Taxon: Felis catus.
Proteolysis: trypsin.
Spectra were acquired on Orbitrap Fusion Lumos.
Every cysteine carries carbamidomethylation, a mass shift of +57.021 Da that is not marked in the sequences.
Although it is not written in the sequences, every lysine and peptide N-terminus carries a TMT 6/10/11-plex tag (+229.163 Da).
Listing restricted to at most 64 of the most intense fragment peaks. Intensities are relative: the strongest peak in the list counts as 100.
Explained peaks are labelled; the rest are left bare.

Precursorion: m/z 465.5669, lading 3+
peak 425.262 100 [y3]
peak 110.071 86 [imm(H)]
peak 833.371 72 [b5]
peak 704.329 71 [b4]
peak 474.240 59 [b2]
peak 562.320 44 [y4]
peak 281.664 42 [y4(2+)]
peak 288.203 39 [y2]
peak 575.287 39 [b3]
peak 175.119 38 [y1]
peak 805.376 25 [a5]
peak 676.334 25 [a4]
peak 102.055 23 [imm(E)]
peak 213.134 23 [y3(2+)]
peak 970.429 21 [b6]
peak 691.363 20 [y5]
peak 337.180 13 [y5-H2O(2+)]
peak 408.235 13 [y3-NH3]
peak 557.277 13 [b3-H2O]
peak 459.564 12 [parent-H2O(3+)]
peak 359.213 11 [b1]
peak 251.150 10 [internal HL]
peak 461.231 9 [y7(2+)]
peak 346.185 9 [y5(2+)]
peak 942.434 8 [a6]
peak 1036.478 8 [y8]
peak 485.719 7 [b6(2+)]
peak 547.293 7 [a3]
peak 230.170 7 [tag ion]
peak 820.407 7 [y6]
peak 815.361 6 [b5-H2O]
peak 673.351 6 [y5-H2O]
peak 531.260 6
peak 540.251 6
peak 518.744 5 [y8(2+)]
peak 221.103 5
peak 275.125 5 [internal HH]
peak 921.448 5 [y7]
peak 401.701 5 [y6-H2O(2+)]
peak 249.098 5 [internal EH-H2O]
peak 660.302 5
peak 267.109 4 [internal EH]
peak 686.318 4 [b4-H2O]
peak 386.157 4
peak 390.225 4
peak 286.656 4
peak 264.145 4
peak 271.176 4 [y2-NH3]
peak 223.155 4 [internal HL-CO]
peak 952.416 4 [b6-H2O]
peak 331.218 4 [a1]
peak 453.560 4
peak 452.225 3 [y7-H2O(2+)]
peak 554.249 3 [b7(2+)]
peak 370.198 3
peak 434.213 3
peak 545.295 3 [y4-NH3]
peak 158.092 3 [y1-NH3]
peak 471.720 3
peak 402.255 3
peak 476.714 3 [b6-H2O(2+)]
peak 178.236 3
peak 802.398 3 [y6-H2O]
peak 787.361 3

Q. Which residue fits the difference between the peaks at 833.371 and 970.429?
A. Between the peaks lies a gap of 137.058, matching histidine (H), for which the residue mass is 137.059.

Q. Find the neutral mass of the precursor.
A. 1393.679 Da, found by subtracting 1.00728 from the m/z and multiplying the difference by 3.

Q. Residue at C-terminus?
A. Residue: arginine (R).

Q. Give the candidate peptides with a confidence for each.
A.
1) EDTEEHHLR (0.99)

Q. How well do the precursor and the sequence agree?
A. The calculated m/z equals 465.5669; accordingly, the error equals 0.0 ppm.